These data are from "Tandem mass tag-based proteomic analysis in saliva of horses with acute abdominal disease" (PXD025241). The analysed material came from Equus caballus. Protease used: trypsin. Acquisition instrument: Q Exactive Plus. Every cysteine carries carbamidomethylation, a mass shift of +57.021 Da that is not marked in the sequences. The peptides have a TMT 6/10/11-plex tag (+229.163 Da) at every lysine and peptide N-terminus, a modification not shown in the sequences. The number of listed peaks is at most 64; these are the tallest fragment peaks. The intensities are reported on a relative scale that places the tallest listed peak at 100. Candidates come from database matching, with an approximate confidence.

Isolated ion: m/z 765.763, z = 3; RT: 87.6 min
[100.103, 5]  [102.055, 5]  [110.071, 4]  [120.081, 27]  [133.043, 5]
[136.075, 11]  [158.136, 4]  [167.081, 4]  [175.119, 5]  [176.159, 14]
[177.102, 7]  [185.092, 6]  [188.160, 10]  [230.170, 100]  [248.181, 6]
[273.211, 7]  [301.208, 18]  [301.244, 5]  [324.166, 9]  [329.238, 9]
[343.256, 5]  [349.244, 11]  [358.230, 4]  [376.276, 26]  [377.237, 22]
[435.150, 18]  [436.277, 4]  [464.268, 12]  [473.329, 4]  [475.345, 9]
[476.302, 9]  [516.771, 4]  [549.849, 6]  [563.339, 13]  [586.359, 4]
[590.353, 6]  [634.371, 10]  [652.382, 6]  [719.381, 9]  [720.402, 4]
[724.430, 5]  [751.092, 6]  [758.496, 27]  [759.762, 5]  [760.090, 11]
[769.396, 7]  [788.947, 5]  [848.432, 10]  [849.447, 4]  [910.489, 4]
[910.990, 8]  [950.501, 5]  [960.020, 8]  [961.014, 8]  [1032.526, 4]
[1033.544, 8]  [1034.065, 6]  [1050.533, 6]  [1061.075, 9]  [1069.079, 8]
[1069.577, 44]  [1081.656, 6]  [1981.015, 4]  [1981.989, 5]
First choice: FVNEETTFPSRPSVVK
Est. probability: 0.99
Modifications: only the fixed ones | Elemental formula: C99[13C]8H169N23[15N]2O30 | Explained intensity: 51% | Cleavages seen: 10 of 15 | From protein: Polymeric immunoglobulin receptor (PIGR, A0A9L0T780) | Organism: Equus caballus | Precursor neutral mass: 2294.267 Da | Cleavage: one end was not made by the enzyme | Order not fixed by the main ion series: P9-R11, P12-V14
Labelled peaks: 376.28 (y1), 475.35 (y2), 758.50 (y5), 549.85 (y8 2+), 724.43 (y11 2+), 788.95 (y12 2+), 910.49 (y14 2+), 960.02 (y15 2+), 377.24 (b1), 476.30 (b2), 590.35 (b3), 719.38 (b4), 848.43 (b5), 1050.53 (b7), 769.40 (b11 2+), 910.99 (b14 2+), 1081.66 (y8-NH3), 1032.53 (b7-H2O), 349.24 (a1), 759.76 (parent-H2O 3+), 760.09 (parent-NH3 3+), 102.06 (E immonium), 120.08 (F immonium), 230.17 (tag ion)